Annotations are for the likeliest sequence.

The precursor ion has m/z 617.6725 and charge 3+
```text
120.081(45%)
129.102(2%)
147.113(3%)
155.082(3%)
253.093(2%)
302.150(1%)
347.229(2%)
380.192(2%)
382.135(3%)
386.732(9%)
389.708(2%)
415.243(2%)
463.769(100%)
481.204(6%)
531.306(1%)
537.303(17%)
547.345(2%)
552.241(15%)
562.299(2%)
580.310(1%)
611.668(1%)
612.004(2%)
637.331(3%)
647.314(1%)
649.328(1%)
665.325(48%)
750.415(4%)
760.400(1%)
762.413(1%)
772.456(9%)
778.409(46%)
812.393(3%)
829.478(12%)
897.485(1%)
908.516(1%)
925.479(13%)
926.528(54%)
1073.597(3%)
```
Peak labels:
m/z 147.113: y1 +K
m/z 347.229: y3 +SI
m/z 547.345: y5 +SI
m/z 772.456: y7 +PQ
m/z 386.732: y7^2
m/z 829.478: y8 +G
m/z 415.243: y8^2
m/z 926.528: y9 +P
m/z 463.769: y9^2
m/z 1073.597: y10 +F
m/z 537.303: y10^2
m/z 253.093: b2 +DH
m/z 382.135: b3 +E
m/z 481.204: b4 +V
m/z 552.241: b5 +A
m/z 665.325: b6 +L
m/z 778.409: b7 +I
m/z 389.708: b7^2
m/z 925.479: b8 +F
m/z 129.102: y1-H2O
m/z 908.516: y9-H2O
m/z 647.314: b6-H2O
m/z 760.400: b7-H2O
m/z 637.331: a6
m/z 750.415: a7
m/z 897.485: a8
m/z 611.668: p-H2O^3
m/z 155.082: internal-PG
m/z 302.150: internal-FPG
m/z 380.192: internal-PGPQ
m/z 580.310: internal-PGPQSI
m/z 120.081: imm F
m/z 612.004: p-H2O^3 13C
Leading candidate: DHEVALIFPGPQSISIK, secure
Elemental formula: C85H135N21O25
Calculated monoisotopic mass: 1849.9938 Da
Precursor mass error: +1.0 ppm
Intensity explained: 98%
Bond coverage: 12 of 16

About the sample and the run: Conditions of this sample: run type: standard. Fragmentation by HCD. The peptides are synthetic standards.